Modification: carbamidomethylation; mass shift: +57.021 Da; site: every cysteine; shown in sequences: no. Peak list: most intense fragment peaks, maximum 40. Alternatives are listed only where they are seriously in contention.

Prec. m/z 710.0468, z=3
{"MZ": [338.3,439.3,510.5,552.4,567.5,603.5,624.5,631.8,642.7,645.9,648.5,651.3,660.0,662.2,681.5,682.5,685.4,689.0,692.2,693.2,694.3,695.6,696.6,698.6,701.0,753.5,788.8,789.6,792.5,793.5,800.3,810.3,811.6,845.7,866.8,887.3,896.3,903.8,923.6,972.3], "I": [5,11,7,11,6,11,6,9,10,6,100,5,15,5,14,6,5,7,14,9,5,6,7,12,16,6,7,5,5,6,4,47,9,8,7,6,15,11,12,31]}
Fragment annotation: y2 +YR at 338.3; y3 +T at 439.3; y4 +I at 552.4; y5 +E at 681.5; y7 +IE at 923.6; y10(2+) +PEL at 631.8; y12(2+) +KD at 753.5; y13(2+) +I at 810.3; y14(2+) +I at 866.8; y16(2+) +PN at 972.3; y16(3+) at 648.5; b5 at 510.5; b11(2+) at 603.5; b12(2+) +I at 660.0; b15(2+) +EEI at 845.7; b16(2+) +T at 896.3; y6-H2O at 792.5; y6-NH3 at 793.5; y5+i at 682.5
Peptide call: ANPNIIKDPELIEEITYR
Certainty: almost certain
Chemical formula: C95H154N24O31; Theoretical neutral mass: 2127.1212 Da; Backbone bonds with an ion: 11 of 17; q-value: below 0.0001; Source protein: Aspartokinase (thrA, A0A0H3KCK0); Residues: 231-248; Protein's organism: Staphylococcus aureus; Observed mass: 2127.119 Da

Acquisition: The sample was sourced from Staphylococcus aureus subsp. aureus str. Newman. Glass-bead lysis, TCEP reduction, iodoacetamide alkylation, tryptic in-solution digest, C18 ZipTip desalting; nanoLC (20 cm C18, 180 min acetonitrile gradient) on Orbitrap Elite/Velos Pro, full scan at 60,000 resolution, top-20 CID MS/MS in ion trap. Conditions of this sample: strain: Newman; material: cells; medium: chemically defined medium without methionine; treatment: methionine addition after methionine deprivation; dose: 10 mM methionine; time: 60 min after methionine addition; method: Orbitrap Elite, label-free. Digestion enzyme: trypsin. Fragmentation was carried out by CID. MS2 resolution: low (0.5 m/z tolerance).